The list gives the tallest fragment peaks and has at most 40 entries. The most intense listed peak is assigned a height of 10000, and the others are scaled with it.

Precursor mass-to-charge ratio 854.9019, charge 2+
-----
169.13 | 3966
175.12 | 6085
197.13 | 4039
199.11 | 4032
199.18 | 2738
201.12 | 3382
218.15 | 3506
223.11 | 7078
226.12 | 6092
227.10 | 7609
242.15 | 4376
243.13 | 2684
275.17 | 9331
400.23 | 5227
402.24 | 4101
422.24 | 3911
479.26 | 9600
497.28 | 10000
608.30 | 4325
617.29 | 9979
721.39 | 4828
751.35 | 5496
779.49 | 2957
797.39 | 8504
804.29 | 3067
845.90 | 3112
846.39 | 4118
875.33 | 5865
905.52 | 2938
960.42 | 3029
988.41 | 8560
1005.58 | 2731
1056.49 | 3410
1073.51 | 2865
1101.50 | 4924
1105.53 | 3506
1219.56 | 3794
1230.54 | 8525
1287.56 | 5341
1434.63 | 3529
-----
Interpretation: DGRDC[+57.0215]AEAILEGFGAK - firm
PTMs: carbamidomethylation on C5
Calculated mass: 1707.7886 Da
Mass error: +0.4 ppm
Matched intensity: 52%
Bond coverage: 9 of 15
Residues whose order the peaks leave open: G2-E7, A15-K16
Ions assigned: y2-NH3 = 201.12; y2 = 218.15; LE internal = 243.13; y3 = 275.17; y4 = 422.24; y5 = 479.26; y6 = 608.30; y7 = 721.39; y15²⁺ = 797.39; b7 = 804.29; parent-H2O²⁺ = 845.90; parent-NH3²⁺ = 846.39; b8 = 875.33; y9 = 905.52; a9 = 960.42; b9 = 988.41; a10 = 1073.51; b10 = 1101.50; b11 = 1230.54; b12 = 1287.56; b13 = 1434.63

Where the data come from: Species listed for the study: Alteromonas macleodii and Ruegeria pomeroyi DSS-3. Experimental condition: strain: DSS-3; material: cells; medium: acetate. Cleavage enzyme: trypsin. Instrument | Orbitrap Fusion.